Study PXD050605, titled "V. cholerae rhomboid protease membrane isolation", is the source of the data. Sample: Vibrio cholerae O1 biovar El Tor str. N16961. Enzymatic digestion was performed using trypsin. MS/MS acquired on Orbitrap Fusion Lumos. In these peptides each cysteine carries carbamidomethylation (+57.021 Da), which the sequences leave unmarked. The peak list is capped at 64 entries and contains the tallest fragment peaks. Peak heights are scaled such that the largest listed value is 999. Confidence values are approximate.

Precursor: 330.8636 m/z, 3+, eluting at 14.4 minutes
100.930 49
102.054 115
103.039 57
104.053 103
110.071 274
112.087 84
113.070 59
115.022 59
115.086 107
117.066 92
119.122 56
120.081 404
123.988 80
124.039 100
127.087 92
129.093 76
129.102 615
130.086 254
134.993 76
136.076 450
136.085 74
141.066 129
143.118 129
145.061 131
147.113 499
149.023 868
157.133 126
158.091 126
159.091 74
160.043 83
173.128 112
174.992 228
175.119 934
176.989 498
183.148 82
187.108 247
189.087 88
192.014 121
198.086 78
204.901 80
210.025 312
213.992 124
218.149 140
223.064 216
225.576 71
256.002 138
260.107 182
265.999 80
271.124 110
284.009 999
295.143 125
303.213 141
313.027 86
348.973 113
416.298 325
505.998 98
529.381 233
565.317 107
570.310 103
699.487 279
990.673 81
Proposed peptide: SGM[Oxidation]GLILKR
Certainty: 0.99
Explained intensity: 20%
Cleavages seen: 6 of 8
Species: Vibrio cholerae
Fragment annotation:
100.930 49 unassigned
102.054 115 unassigned
103.039 57 unassigned
104.053 103 imm M
110.071 274 unassigned
112.087 84 imm R-NH3
113.070 59 unassigned
115.022 59 unassigned
115.086 107 unassigned
117.066 92 a2
119.122 56 unassigned
120.081 404 unassigned
123.988 80 unassigned
124.039 100 unassigned
127.087 92 unassigned
129.093 76 unassigned
129.102 615 unassigned
130.086 254 unassigned
134.993 76 unassigned
136.076 450 unassigned
136.085 74 unassigned
141.066 129 unassigned
143.118 129 unassigned
145.061 131 b2
147.113 499 unassigned
149.023 868 unassigned
157.133 126 unassigned
158.091 126 y1-NH3
159.091 74 unassigned
160.043 83 unassigned
173.128 112 unassigned
174.992 228 unassigned
175.119 934 y1
176.989 498 unassigned
183.148 82 unassigned
187.108 247 unassigned
189.087 88 unassigned
192.014 121 unassigned
198.086 78 unassigned
204.901 80 unassigned
210.025 312 unassigned
213.992 124 unassigned
218.149 140 unassigned
223.064 216 unassigned
225.576 71 unassigned
256.002 138 unassigned
260.107 182 unassigned
265.999 80 unassigned
271.124 110 unassigned
284.009 999 unassigned
295.143 125 unassigned
303.213 141 y2
313.027 86 unassigned
348.973 113 unassigned
416.298 325 y3
505.998 98 unassigned
529.381 233 y4
565.317 107 unassigned
570.310 103 unassigned
699.487 279 y6
990.673 81 unassigned